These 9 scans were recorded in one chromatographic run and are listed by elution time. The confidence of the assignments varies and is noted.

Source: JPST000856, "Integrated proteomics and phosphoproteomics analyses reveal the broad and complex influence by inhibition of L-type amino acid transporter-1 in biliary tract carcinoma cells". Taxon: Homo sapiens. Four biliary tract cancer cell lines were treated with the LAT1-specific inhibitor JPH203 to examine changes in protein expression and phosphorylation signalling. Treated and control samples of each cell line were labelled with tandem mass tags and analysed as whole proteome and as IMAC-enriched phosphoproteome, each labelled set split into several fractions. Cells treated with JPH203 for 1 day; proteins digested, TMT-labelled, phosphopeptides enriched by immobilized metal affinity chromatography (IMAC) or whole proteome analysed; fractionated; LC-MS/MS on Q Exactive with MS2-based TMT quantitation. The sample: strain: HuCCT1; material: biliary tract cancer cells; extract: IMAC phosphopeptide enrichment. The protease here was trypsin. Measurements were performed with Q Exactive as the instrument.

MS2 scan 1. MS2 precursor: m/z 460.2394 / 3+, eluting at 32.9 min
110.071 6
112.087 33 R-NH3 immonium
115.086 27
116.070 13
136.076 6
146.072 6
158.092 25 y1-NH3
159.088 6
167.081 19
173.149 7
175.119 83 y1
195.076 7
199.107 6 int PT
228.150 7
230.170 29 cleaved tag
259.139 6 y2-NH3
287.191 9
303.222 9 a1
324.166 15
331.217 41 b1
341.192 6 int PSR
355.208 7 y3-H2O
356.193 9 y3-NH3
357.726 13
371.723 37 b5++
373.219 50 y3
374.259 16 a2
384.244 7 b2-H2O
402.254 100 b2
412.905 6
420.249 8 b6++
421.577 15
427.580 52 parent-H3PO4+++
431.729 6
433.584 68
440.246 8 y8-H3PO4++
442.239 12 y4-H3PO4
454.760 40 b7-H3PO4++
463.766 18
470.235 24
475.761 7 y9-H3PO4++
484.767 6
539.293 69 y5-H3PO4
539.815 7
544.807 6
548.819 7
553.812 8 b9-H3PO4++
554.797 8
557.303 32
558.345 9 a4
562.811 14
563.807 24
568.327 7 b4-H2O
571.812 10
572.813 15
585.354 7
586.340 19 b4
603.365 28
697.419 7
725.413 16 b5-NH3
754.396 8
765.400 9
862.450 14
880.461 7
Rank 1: [TMT6plex]-TAPSRPS[Phospho]PTR
Probability correct: 99%
Protein match: Nuclear receptor coactivator 5 (NCOA5, Q9HCD5)

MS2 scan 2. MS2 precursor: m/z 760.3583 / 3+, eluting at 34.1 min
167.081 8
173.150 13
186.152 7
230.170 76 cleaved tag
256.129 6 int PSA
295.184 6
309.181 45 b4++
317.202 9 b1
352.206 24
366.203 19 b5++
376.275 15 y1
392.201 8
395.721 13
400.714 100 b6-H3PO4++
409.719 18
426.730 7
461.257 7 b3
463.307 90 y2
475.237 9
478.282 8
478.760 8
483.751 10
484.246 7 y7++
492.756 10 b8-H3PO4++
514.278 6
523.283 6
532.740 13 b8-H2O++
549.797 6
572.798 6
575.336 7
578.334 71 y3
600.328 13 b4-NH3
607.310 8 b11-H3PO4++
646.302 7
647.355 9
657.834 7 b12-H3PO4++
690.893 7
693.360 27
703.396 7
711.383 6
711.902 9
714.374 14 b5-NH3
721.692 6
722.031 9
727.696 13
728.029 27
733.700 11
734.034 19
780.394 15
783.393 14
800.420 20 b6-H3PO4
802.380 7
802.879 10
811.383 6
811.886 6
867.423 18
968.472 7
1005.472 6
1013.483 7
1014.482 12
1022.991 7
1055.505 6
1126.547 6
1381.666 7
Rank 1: [TMT6plex]-SSGRNS[Phospho]PSAASTSSNDSK[TMT6plex] via the M+1 peak
Probability correct: 70%
Next best: [TMT6plex]-SSGRNSPSAASTSS[Phospho]N[Deamidated]DSK[TMT6plex] (prob. 15%); [TMT6plex]-SSGRNSPSAAS[Phospho]TSSNDSK[TMT6plex] via the M+1 peak (prob. 5%); [TMT6plex]-SSGRNSPS[Phospho]AASTSSNDSK[TMT6plex] via the M+1 peak (prob. 5%)
Protein match: Arginine-glutamic acid dipeptide repeats protein (RERE, Q9P2R6)

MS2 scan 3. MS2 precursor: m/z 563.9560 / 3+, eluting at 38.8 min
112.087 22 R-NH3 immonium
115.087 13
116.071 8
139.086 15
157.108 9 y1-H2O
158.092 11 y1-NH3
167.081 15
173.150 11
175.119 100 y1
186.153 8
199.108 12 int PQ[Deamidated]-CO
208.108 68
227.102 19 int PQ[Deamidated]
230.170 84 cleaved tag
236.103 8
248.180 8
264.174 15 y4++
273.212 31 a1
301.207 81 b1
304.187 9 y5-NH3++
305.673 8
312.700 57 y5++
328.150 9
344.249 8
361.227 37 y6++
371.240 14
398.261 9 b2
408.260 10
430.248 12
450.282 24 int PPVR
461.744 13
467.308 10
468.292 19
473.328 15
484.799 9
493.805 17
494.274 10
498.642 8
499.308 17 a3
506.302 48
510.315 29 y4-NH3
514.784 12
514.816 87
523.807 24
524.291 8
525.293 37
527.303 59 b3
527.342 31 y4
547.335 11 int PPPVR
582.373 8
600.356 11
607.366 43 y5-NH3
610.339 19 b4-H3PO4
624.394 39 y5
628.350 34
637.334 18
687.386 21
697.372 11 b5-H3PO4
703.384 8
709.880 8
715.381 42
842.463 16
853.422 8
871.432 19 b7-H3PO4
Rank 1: [TMT6plex]-APQ[Deamidated]T[Phospho]SSSPPPVRR
Probability correct: 80%
Next best: something unlisted (prob. 20%)

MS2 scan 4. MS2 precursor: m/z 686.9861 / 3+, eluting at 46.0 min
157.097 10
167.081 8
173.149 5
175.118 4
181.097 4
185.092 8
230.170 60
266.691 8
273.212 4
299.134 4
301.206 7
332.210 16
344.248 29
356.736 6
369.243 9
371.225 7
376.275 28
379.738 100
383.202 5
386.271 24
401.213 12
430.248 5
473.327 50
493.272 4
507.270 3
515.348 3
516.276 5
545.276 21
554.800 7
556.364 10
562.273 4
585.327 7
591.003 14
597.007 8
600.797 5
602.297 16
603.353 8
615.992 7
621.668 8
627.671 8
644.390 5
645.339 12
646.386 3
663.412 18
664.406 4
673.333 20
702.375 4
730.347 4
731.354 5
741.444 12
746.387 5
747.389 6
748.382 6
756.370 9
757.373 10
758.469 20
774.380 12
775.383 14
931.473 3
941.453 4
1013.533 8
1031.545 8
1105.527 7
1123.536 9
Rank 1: not identified

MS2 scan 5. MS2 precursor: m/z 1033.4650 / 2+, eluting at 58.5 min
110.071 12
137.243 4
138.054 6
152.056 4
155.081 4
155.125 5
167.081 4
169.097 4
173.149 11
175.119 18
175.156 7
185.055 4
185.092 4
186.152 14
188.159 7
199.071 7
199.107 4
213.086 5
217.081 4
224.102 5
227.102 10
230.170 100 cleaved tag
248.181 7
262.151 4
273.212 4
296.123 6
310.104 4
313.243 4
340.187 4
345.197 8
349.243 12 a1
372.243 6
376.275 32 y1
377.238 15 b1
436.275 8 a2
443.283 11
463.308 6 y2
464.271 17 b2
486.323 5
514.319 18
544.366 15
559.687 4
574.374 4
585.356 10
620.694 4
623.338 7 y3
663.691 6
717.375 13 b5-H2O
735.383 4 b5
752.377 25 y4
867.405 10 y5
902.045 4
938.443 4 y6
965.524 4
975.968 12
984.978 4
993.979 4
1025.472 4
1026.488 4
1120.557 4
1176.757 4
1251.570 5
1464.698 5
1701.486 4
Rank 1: [TMT6plex]-FSPSSPES[Phospho]AN[Deamidated]EC[Carbamidomethyl]SK[TMT6plex]
Probability correct: 90%
Protein match: Exophilin-5 (EXPH5, Q8NEV8)

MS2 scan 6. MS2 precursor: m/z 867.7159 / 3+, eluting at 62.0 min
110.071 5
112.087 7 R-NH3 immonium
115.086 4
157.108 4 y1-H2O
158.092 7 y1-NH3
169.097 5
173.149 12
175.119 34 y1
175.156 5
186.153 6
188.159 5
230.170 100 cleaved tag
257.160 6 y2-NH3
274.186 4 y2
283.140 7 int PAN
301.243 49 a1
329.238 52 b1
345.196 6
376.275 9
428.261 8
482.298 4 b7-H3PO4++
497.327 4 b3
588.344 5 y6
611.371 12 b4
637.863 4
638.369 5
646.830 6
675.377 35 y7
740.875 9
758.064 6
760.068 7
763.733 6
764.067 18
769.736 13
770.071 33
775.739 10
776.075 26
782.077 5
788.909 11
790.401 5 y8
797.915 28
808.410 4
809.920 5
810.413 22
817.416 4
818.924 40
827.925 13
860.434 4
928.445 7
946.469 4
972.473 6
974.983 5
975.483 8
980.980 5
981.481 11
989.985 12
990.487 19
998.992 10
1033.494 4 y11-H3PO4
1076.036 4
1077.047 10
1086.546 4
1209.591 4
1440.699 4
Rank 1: [TMT6plex]-VPANIT[Phospho]RQNS[Phospho]SSS[Phospho]DSGGSIVR
Probability correct: 50%
Next best: [TMT6plex]-VPANIT[Phospho]RQNS[Phospho]SS[Phospho]SDSGGSIVR (prob. 25%); [TMT6plex]-VPANIT[Phospho]RQNS[Phospho]S[Phospho]SSDSGGSIVR (prob. 10%); [TMT6plex]-VPANIT[Phospho]RQNSS[Phospho]SS[Phospho]DSGGSIVR (prob. 5%)
The doubt is over which residue is modified.
Protein match: Epidermal growth factor receptor kinase substrate 8 (EPS8, Q12929)

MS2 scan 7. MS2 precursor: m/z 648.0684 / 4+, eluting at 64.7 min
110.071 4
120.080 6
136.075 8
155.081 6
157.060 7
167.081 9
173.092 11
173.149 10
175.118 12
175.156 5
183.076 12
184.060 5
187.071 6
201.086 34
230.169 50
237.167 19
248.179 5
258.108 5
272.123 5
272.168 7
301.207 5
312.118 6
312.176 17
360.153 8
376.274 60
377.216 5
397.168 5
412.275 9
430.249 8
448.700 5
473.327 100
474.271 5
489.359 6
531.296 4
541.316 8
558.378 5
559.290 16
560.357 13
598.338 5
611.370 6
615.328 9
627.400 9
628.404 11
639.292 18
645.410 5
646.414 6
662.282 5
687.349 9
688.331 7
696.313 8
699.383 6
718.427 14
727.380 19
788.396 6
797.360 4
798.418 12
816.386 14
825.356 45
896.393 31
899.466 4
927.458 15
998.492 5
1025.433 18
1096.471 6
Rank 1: unassigned

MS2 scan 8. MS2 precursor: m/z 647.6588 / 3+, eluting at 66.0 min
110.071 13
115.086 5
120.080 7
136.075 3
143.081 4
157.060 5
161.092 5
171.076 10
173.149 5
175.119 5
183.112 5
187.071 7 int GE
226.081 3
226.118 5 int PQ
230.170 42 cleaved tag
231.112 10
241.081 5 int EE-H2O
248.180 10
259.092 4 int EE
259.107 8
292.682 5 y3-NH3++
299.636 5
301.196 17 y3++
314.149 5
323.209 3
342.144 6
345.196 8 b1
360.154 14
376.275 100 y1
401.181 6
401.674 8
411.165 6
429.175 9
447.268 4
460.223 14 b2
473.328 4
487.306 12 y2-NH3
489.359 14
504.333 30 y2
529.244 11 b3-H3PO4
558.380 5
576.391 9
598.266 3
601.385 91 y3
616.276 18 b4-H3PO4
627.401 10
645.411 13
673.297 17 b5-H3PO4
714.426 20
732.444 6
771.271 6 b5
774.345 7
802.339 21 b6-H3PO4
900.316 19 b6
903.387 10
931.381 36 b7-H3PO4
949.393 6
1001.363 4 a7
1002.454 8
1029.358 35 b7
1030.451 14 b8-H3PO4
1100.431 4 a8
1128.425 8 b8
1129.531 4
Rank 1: [TMT6plex]-DDS[Phospho]SGEEVVIPQK[TMT6plex]
Probability correct: 75%
Next best: [TMT6plex]-DDSS[Phospho]GEEVVIPQK[TMT6plex] (prob. 20%)
The doubt is over which residue is modified.
Protein match: Nucleolin (NCL, P19338)

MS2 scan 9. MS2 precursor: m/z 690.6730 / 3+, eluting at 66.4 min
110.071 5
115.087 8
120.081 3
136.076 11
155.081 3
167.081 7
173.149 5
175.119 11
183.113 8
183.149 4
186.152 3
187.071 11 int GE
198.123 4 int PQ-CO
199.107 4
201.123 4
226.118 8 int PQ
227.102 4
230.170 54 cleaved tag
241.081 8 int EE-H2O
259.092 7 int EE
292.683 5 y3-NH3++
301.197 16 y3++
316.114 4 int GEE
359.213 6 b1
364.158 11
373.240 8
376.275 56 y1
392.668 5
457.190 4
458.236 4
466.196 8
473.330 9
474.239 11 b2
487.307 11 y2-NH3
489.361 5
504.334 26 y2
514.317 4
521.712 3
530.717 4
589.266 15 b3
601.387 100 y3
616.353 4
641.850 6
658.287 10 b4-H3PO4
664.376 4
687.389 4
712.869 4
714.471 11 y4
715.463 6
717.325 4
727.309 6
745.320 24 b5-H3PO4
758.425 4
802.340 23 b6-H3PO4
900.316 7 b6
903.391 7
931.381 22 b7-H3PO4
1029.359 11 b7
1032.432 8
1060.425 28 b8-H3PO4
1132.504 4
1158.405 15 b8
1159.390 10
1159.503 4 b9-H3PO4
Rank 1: [TMT6plex]-EDDS[Phospho]SGEEVVIPQK[TMT6plex]
Probability correct: 75%
Next best: [TMT6plex]-EDDSS[Phospho]GEEVVIPQK[TMT6plex] (prob. 25%)
The doubt is over which residue is modified.
Protein match: Nucleolin (NCL, P19338)